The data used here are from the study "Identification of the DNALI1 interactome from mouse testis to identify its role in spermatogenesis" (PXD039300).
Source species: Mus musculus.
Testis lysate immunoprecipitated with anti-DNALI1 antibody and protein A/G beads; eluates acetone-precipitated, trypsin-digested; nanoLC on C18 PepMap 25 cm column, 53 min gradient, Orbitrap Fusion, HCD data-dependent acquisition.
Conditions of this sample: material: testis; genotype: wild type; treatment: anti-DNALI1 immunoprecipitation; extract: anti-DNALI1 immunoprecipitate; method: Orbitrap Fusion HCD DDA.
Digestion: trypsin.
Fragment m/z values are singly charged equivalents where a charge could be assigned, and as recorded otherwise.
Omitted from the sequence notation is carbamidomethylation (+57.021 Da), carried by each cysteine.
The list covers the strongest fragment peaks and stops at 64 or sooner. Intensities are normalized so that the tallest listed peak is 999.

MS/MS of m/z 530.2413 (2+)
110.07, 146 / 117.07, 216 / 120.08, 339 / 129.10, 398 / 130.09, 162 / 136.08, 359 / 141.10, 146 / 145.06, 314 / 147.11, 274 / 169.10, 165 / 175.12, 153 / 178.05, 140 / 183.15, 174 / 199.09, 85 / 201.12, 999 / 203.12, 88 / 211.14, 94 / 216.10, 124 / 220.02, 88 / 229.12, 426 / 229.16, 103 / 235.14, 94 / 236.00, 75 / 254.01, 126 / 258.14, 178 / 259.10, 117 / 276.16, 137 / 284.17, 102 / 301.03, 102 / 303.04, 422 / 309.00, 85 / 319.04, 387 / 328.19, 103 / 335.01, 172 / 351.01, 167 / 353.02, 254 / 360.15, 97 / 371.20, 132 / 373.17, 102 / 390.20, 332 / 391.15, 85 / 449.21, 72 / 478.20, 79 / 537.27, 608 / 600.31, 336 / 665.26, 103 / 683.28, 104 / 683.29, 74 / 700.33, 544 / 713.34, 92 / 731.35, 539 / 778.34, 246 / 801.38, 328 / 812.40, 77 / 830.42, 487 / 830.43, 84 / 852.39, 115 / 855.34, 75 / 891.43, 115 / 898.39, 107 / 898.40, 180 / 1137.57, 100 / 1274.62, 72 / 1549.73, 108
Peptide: SGNTFYNEK (prob. 0.95)
Modifications: none
Theoretical neutral mass: 1058.4669 Da
Explained intensity: 32%
Backbone bonds with an ion: 6 of 8
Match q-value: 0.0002
Organism: Mus musculus
Observed mass: 1058.468 Da
Peak assignments: 147.11 y1, 276.16 y2, 390.20 y3, 700.33 y5, 801.38 y6, 145.06 b2, 259.10 b3, 360.15 b4, 129.10 y1-H2O, 130.09 y1-NH3, 258.14 y2-H2O, 373.17 y3-NH3, 898.40 y7-NH3, 449.21 y7-H2O²⁺, 117.07 a2, 120.08 immonium F, 136.08 immonium Y